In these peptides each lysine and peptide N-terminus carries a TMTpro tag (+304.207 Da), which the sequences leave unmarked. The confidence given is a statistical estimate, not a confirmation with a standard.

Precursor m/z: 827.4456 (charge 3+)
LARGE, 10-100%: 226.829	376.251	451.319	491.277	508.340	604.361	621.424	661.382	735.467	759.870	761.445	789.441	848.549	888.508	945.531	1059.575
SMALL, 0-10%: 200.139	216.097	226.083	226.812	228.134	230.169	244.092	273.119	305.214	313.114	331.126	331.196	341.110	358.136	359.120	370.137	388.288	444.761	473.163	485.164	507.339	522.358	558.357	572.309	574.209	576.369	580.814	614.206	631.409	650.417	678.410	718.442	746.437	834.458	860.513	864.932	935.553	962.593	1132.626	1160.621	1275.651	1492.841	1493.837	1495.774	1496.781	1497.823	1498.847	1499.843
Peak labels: 451.32 [y1], 508.34 [y2], 621.42 [y3], 735.47 [y4], 848.55 [y5], 962.59 [y6], 376.25 [b1], 491.28 [b2], 604.36 [b3], 661.38 [b4], 789.44 [b5], 888.51 [b6], 945.53 [b7], 1059.58 [b8], 1160.62 [b9], 1275.65 [b10], 718.44 [y4-NH3], 576.37 [a3], 761.45 [a5], 860.51 [a6], 1132.63 [a9], 200.14 [internal QV-CO], 216.10 [internal NT], 226.08 [internal NE-H2O], 228.13 [internal QV], 244.09 [internal NE], 273.12 [internal GNT], 313.11 [internal NTD-H2O], 331.13 [internal NTD], 341.11 [internal DNE-H2O], 358.14 [internal NEN], 359.12 [internal DNE], 473.16 [internal DNEN], 305.21 [tag ion]
Interpretation: AS[+27.9949]IGQVGNTDNENINLGK
How sure: 0.90
Lower-ranked matches: none
PTMs: formylation on S2; Mass error: -0.6 ppm; Intensity explained: 79%; Backbone bonds with an ion: 16 of 17; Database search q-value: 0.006; Measured neutral mass: 2479.315 Da; Stretches of unproven order: N11-E12

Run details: The proteins were cleaved with trypsin. The instrument in this experiment was Orbitrap Fusion Lumos.